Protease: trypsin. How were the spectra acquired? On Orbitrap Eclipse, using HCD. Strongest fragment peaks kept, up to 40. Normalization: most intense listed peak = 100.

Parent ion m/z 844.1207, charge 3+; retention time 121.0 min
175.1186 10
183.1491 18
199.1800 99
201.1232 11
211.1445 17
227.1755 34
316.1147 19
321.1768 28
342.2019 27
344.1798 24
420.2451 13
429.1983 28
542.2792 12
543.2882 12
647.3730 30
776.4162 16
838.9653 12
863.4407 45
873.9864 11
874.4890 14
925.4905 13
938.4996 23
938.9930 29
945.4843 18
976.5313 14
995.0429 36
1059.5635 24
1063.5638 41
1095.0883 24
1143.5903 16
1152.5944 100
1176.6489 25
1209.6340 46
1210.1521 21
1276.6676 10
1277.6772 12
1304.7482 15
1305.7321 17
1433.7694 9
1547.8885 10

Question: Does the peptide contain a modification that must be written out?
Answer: No, there is none to report.

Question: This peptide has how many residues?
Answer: 24 residues.

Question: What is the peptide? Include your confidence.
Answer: ILDAELEAELEKLSISEGGLVSSK
Chance of being right: 99%

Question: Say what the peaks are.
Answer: {"a2": 199.1800, "internal LS": 201.1232, "b2": 227.1755, "internal DAE": 316.1147, "y3": 321.1768, "b3": 342.2019, "y4": 420.2451, "internal LDAE": 429.1983, "b5": 542.2792, "y7": 647.3730, "y8": 776.4162, "y9": 863.4407, "y17++": 873.9864, "y17++ isotope": 874.4890, "y18++": 938.4996, "y18++ isotope": 938.9930, "y10": 976.5313, "y19++": 995.0429, "y20++": 1059.5635, "y11": 1063.5638, "y21++": 1095.0883, "y22-H2O++": 1143.5903, "y22++": 1152.5944, "y12": 1176.6489, "y13": 1304.7482}